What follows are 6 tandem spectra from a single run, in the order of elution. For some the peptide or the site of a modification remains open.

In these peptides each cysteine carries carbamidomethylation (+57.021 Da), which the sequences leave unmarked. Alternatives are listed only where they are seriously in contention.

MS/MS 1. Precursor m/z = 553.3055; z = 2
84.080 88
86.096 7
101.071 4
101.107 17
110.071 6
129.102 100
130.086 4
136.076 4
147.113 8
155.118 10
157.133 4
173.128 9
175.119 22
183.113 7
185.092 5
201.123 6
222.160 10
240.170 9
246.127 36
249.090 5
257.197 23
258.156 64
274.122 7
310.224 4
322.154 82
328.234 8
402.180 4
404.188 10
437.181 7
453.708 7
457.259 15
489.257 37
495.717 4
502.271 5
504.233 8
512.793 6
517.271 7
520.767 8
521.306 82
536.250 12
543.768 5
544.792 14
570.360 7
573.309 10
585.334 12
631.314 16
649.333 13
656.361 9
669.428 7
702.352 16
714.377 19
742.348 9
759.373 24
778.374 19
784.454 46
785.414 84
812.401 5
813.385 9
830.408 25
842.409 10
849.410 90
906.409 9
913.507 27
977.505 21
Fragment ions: [(175.12, "y1"), (322.15, "y2"), (437.18, "y3"), (536.25, "y4"), (649.33, "y5"), (778.37, "y6"), (849.41, "y7"), (977.51, "y8"), (489.26, "y8^2+"), (257.20, "b2"), (328.23, "b3"), (570.36, "b5"), (669.43, "b6"), (784.45, "b7"), (258.16, "y2-CH4SO"), (585.33, "y5-CH4SO"), (714.38, "y6-CH4SO"), (785.41, "y7-CH4SO"), (913.51, "y8-CH4SO"), (457.26, "y8-CH4SO^2+"), (240.17, "b2-NH3"), (310.22, "b3-H2O"), (101.11, "a1"), (521.31, "prec-CH4SO^2+"), (544.79, "prec-NH3^2+"), (84.08, "immonium K-NH3"), (86.10, "immonium L/I")]
Top candidate: KKAELVDM(ox)R (99%)
Probable co-eluting peptide: CLQEAQAQR, 2+, precursor 552.27. Ions: b2 274.12, b3 402.18, y4 502.27, y5 573.31, y6 702.35, y7 830.41

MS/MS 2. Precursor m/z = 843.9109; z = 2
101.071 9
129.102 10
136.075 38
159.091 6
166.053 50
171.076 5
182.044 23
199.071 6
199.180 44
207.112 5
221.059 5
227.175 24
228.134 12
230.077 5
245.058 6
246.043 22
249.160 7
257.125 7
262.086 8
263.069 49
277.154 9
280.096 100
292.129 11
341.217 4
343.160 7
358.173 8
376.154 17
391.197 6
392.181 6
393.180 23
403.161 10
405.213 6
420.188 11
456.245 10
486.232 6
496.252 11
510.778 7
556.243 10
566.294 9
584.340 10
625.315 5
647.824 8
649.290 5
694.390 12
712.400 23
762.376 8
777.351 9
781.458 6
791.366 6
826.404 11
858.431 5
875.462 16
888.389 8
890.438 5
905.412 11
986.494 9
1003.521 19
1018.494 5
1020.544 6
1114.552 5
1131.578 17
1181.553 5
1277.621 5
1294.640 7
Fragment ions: [(166.05, "y1"), (280.10, "y2"), (393.18, "y3"), (556.24, "y4"), (227.18, "b2"), (341.22, "b3"), (456.25, "b4"), (584.34, "b5"), (712.40, "b6"), (875.46, "b7"), (1003.52, "b8"), (1131.58, "b9"), (566.29, "b9^2+"), (1294.64, "b10"), (647.82, "b10^2+"), (262.09, "y2-H2O"), (263.07, "y2-NH3"), (376.15, "y3-NH3"), (694.39, "b6-H2O"), (858.43, "b7-NH3"), (986.49, "b8-NH3"), (1114.55, "b9-NH3"), (1277.62, "b10-NH3"), (199.18, "a2"), (228.13, "int LN"), (230.08, "int ND"), (249.16, "int YL-CO"), (257.13, "int QQ"), (277.15, "int YL"), (292.13, "int QY"), (343.16, "int LND"), (358.17, "int NDK"), (391.20, "int YLN"), (405.21, "int QYL"), (420.19, "int QYQ"), (486.23, "int NDKQ"), (101.07, "immonium Q"), (136.08, "immonium Y")]
Top candidate: ILNDKQYQQYLNM(ox) (99%)

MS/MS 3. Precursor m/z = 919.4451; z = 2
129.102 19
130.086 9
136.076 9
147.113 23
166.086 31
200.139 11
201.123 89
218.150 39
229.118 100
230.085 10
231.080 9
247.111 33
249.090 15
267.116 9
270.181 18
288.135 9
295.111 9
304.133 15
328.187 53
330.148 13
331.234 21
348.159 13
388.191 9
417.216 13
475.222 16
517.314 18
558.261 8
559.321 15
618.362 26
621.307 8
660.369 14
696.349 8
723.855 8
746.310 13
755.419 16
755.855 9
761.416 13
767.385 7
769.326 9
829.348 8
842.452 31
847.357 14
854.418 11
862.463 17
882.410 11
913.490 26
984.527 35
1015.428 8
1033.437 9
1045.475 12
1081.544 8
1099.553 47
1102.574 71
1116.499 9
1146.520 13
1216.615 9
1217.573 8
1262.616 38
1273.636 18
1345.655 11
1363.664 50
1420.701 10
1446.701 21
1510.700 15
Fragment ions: [(147.11, "y1"), (218.15, "y2"), (331.23, "y3"), (517.31, "y4"), (618.36, "y5"), (755.42, "y6"), (842.45, "y7"), (913.49, "y8"), (984.53, "y9"), (1099.55, "y10"), (1262.62, "y11"), (1363.66, "y12"), (1510.70, "y13"), (755.86, "y13^2+"), (229.12, "b2"), (328.19, "b3"), (475.22, "b4"), (129.10, "y1-H2O"), (130.09, "y1-NH3"), (200.14, "y2-H2O"), (1081.54, "y10-H2O"), (1345.66, "y12-H2O"), (1446.70, "y13-CH4SO"), (723.86, "y13-CH4SO^2+"), (558.26, "b5-H2O"), (201.12, "a2"), (231.08, "int M(ox)T-H2O"), (247.11, "int VM(ox)"), (249.09, "int M(ox)T"), (288.14, "int TW"), (330.15, "int VM(ox)T-H2O"), (348.16, "int VM(ox)T"), (136.08, "immonium Y")]
Top candidate: DIVM(ox)TYDAASHTWIAK (99%)

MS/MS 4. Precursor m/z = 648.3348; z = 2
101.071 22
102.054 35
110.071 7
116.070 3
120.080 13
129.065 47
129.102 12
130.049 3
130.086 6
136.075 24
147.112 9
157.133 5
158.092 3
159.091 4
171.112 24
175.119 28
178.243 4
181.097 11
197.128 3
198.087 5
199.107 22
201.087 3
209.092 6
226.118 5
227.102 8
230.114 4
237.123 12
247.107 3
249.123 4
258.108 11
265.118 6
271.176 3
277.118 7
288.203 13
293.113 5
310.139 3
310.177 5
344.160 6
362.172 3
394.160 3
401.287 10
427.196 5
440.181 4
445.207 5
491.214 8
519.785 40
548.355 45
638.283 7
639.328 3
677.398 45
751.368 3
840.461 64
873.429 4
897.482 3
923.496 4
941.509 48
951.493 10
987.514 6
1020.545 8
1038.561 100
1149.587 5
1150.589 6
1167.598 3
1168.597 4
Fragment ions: [(175.12, "y1"), (288.20, "y2"), (401.29, "y3"), (548.36, "y4"), (677.40, "y5"), (840.46, "y6"), (941.51, "y7"), (1038.56, "y8"), (519.79, "y8^2+"), (1167.60, "y9"), (129.07, "b2"), (258.11, "b3"), (158.09, "y1-NH3"), (271.18, "y2-NH3"), (923.50, "y7-H2O"), (1020.55, "y8-H2O"), (1149.59, "y9-H2O"), (101.07, "a2"), (230.11, "a3"), (639.33, "prec-H2O^2+"), (171.11, "int PT-CO"), (181.10, "int PT-H2O"), (199.11, "int PT"), (201.09, "int AE"), (209.09, "int EP-H2O"), (227.10, "int EP"), (237.12, "int TY-CO"), (247.11, "int TY-H2O"), (249.12, "int EF-CO"), (265.12, "int TY"), (277.12, "int EF"), (293.11, "int YE"), (344.16, "int PTY-H2O"), (362.17, "int PTY"), (394.16, "int TYE"), (440.18, "int YEF"), (491.21, "int EPTY"), (638.28, "int PTYEF"), (751.37, "int PTYEFI"), (102.05, "immonium E"), (120.08, "immonium F"), (136.08, "immonium Y"), (1150.59, "y9-H2O 13C"), (1168.60, "y9 13C")]
Top candidate: GAEPTYEFILR (99%)

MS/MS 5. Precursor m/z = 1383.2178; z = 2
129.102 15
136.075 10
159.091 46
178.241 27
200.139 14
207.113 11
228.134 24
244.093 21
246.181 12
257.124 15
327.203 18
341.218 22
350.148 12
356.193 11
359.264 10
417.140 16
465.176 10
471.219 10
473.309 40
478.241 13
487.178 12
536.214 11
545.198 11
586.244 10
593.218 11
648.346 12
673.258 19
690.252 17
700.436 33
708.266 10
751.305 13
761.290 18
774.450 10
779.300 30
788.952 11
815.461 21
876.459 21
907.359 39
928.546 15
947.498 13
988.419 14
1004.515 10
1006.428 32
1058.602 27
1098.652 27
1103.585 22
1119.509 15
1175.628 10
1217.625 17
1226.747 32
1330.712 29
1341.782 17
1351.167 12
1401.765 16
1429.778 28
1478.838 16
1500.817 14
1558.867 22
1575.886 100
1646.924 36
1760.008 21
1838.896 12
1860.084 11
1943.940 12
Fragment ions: [(246.18, "y2"), (359.26, "y3"), (473.31, "y4"), (700.44, "y6"), (815.46, "y7"), (928.55, "y8"), (1098.65, "y10"), (1226.75, "y11"), (1341.78, "y12"), (1478.84, "y13"), (1575.89, "y14"), (1646.92, "y15"), (1760.01, "y16"), (536.21, "b4"), (708.27, "b6"), (779.30, "b7"), (907.36, "b8"), (1006.43, "b9"), (1119.51, "b10"), (129.10, "y1-H2O"), (1558.87, "y14-NH3"), (690.25, "b6-H2O"), (761.29, "b7-H2O"), (988.42, "b9-H2O"), (207.11, "a2"), (751.31, "a7"), (200.14, "int QV-CO"), (228.13, "int QV"), (244.09, "int DQ"), (257.12, "int GAQ"), (327.20, "int VNL"), (341.22, "int QVL"), (350.15, "int YW"), (356.19, "int GAQV"), (417.14, "int WDD"), (465.18, "int YWD"), (478.24, "int PHDK"), (648.35, "int PHDKGI"), (136.08, "immonium Y"), (159.09, "immonium W")]
Top candidate: AYWDDGAQVLAPHDKGIIDQVNLVK (99%)

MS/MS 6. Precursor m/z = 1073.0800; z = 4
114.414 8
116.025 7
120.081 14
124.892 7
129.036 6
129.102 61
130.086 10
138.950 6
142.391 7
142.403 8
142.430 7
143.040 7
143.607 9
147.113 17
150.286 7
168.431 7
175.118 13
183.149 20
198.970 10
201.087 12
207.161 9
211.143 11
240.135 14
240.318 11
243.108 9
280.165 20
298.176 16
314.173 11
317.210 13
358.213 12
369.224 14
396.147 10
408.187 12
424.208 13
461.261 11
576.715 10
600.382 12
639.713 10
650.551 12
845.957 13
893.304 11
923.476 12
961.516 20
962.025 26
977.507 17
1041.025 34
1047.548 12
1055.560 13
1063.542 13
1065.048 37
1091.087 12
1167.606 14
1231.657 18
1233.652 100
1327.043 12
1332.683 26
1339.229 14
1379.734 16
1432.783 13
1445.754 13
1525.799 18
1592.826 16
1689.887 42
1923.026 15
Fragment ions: [(147.11, "y1"), (1231.66, "y11"), (1525.80, "y13"), (961.52, "y17^2+"), (1055.56, "y19^2+"), (201.09, "b2"), (314.17, "b3"), (977.51, "b18^2+"), (129.10, "y1-H2O"), (130.09, "y1-NH3"), (1063.54, "b10-NH3"), (120.08, "immonium F"), (962.03, "y17^2+ 13C")]
Top candidate: EALANQKPVETISESVKELISTPISVFFNIDKTNIASQK (60%); else something else (40%)

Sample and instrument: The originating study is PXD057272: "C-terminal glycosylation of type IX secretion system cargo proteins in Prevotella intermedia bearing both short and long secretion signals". The sample analysed here came from Prevotella intermedia ATCC 25611 = DSM 20706. The sample: strain: ATCC 25611; medium: brain-heart infusion and tryptic soy broth with hemin, vitamin K and cysteine; time: 24 h growth. For digestion, trypsin was used. Mass spectrometer used: Orbitrap Fusion Lumos.